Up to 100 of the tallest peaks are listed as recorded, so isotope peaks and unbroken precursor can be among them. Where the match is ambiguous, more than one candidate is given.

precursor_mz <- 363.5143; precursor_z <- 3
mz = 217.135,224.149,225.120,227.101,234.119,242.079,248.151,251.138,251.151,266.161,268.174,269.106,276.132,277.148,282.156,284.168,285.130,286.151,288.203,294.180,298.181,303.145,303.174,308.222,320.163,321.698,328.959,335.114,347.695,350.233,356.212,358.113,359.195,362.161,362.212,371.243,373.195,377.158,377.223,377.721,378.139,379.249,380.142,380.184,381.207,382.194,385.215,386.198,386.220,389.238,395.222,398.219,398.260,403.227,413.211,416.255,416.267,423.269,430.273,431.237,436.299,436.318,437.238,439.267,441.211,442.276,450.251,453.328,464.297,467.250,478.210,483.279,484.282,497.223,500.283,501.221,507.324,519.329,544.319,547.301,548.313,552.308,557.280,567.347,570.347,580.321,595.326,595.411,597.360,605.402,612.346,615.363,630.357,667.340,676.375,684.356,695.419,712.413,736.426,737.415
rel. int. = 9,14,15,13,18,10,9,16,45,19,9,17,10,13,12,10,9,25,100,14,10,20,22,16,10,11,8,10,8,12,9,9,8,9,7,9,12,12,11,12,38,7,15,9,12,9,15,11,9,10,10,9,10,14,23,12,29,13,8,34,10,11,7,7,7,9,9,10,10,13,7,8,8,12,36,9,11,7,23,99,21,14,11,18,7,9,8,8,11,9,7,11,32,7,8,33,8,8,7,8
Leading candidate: FQEHMIQR
Estimated confidence: 98%
Mods: none
Calculated mass: 1087.5233 Da
Bonds covered: 5 of 7
Protein match: DUF2336 domain-containing protein (CCNA_02408, A0A0H3CC06)
Taxon: Caulobacter vibrioides
Residues whose order the peaks leave open: F1-Q2, Q7-R8
Peak labels: {"276.13": "b2", "286.15": "y2-NH3", "303.17": "y2", "416.27": "y3", "547.30": "y4", "667.34": "y5-NH3", "684.36": "y5"}

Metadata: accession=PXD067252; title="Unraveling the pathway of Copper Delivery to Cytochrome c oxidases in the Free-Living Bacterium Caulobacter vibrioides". Sample origin: Caulobacter vibrioides NA1000. The sample: strain: NA1000; material: whole cells. Cleavage enzyme: trypsin. The mass spectrometer used for acquisition was timsTOF Pro.